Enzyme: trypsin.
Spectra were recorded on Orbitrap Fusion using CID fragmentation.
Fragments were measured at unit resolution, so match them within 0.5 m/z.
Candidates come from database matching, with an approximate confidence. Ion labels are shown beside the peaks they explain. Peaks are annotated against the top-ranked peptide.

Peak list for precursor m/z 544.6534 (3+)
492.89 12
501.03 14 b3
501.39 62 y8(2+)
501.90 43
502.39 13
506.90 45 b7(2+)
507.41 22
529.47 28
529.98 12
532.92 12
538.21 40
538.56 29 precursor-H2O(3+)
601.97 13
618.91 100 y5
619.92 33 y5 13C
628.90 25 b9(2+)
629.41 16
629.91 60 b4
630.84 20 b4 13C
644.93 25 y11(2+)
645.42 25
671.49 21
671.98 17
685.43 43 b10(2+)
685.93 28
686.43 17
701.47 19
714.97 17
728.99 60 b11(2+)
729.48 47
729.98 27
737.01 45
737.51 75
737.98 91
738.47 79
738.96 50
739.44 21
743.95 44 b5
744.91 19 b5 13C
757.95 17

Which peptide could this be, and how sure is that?
[+229.1629]-ITGENIRPFISR (0.99)

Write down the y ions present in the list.
y5, y8 and y11.

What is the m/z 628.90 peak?
m/z 628.90 is identified as b9(2+), representing the first 9 residues (ITGENIRPF), charge 2+.